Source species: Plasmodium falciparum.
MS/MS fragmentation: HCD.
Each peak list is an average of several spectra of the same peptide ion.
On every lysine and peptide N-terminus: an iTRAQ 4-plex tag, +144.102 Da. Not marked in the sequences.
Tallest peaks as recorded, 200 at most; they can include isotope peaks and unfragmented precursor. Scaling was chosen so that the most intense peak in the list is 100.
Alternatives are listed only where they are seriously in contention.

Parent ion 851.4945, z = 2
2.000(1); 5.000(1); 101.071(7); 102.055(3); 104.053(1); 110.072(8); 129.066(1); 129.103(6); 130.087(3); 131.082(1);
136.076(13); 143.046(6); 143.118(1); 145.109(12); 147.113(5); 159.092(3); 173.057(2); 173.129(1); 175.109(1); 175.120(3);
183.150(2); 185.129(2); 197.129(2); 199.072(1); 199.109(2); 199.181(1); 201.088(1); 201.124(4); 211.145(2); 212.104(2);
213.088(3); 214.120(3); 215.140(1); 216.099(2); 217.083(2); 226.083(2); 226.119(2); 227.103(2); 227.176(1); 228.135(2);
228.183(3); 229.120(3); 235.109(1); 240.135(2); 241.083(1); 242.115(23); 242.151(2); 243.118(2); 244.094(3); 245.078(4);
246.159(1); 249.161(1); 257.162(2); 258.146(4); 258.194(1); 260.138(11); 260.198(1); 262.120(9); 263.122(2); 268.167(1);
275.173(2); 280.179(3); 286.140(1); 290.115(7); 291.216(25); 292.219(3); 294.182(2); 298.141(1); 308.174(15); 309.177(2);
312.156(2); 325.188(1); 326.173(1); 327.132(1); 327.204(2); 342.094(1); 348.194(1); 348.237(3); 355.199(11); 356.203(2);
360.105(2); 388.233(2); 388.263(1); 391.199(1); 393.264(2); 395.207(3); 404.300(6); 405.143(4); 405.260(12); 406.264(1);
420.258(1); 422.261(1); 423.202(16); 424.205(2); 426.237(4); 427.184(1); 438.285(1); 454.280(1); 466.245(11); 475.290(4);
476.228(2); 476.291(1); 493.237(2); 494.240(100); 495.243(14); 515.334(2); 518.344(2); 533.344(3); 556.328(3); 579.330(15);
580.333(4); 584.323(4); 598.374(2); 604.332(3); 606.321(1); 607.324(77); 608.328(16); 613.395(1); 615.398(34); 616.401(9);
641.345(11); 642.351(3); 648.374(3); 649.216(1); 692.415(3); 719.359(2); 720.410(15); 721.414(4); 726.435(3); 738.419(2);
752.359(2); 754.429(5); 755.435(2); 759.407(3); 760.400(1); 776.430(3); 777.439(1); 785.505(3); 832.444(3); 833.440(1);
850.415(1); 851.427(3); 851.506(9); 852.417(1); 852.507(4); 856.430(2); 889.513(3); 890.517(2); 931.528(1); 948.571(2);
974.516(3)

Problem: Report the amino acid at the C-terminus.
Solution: Residue: lysine (K).

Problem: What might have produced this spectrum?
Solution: {"YIYGLYGIPINK": 0.99}

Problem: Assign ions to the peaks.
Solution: 136.076 (imm Y), 145.109 (whole tag), 268.167 (internal GIP), 280.179 (a1), 291.216 (y1), 292.219 (y1 isotope), 308.174 (b1), 309.177 (b1 isotope), 325.188 (internal PIN), 388.233 (y2-NH3), 391.199 (internal GLYG), 405.260 (y2), 406.264 (y2 isotope), 518.344 (y3), 556.328 (a3), 584.323 (b3), 598.374 (y4-NH3), 615.398 (y4), 616.401 (y4 isotope), 641.345 (b4), 642.351 (b4 isotope), 726.435 (a5), 754.429 (b5), 755.435 (b5 isotope), 785.505 (y6), 851.506 (parent++), 948.571 (y7), 974.516 (b7)

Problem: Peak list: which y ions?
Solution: y1, y2, y3, y4, y6 and y7.

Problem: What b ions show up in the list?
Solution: b1, b3, b4, b5 and b7.

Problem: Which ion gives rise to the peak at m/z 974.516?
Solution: Identity of m/z 974.516: b7 - the first 7 residues (YIYGLYG), charge 1+.